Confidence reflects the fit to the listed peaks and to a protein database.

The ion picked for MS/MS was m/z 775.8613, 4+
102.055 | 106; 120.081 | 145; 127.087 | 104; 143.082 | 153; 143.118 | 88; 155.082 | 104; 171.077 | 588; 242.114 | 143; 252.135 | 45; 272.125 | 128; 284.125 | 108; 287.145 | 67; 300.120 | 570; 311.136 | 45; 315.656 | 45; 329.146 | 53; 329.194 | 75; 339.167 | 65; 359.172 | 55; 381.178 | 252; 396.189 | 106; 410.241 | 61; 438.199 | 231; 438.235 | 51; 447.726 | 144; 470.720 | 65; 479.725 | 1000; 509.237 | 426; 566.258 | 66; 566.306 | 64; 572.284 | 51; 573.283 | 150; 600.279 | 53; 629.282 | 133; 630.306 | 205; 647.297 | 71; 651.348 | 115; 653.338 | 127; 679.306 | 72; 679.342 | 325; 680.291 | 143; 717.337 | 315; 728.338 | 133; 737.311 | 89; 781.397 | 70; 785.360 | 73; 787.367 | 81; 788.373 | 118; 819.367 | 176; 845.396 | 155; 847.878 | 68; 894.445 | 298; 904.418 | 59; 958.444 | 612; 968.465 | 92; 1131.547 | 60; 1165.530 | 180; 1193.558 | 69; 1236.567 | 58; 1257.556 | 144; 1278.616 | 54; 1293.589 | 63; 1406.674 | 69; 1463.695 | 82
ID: GLP[Oxidation]GPP[Oxidation]GAP[Oxidation]GPQGFQGPPGEP[Oxidation]GEP[Oxidation]GASGPM[Oxidation]GPR (0.25); alternatively GLP[Oxidation]GPP[Oxidation]GAP[Oxidation]GPQGFQGPPGEP[Oxidation]GEP[Oxidation]GASGP[Oxidation]MGPR (0.10); alternatively something else (0.65)
These differ only in where the modification sits.
Observed mass: 3099.416 Da
Annotated peaks, taking the likeliest candidate:
- y3+, 329.194
- y5+, 573.283
- y5++, 287.145
- y6+, 630.306
- y6++, 315.656
- y7+, 717.337
- y7++, 359.172
- y8+, 788.373
- y9+, 845.396
- y10+, 958.444
- y10++, 479.725
- y13+, 1257.556
- y13++, 629.282
- y17++, 819.367
- y18++, 847.878
- b5+, 438.235
- b8+, 679.342
- b13+, 1131.547
- b14+, 1278.616
- b15+, 1406.674
- b16+, 1463.695
- y6-CH4SO+, 566.306
- y7-CH4SO+, 653.338
- y9-CH4SO+, 781.397
- y10-CH4SO+, 894.445
- y10-CH4SO++, 447.726
- y10-H2O++, 470.720
- y13-CH4SO+, 1193.558
- y17-CH4SO++, 787.367
- a2+, 143.118
- a5+, 410.241
- a8+, 651.348
- int. GP-CO, 127.087
- int. P[Oxidation]G-CO, 143.082
- int. GP, 155.082
- int. P[Oxidation]G, 171.077
- int. P[Oxidation]GA, 242.114
- int. GPP, 252.135
- int. PGE, 284.125
- int. GEP[Oxidation], 300.120
- int. P[Oxidation]GAS, 329.146
- int. PP[Oxidation]GA, 339.167
- int. P[Oxidation]GPP[Oxidation], 381.178
- int. P[Oxidation]GPQ, 396.189
- int. P[Oxidation]GPP[Oxidation]G, 438.199
- int. P[Oxidation]GPP[Oxidation]GA, 509.237
- int. P[Oxidation]GPQGF, 600.279
- immonium E, 102.055
- immonium F, 120.081

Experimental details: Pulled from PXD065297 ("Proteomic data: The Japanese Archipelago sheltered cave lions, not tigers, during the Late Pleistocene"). Conditions of this sample: organism: Panthera tigris; material: bone; setting: modern museum specimen; extract: ammonium bicarbonate extraction, trypsin digestion. Protease used: trypsin. Measured on Orbitrap Exploris 480 (HCD).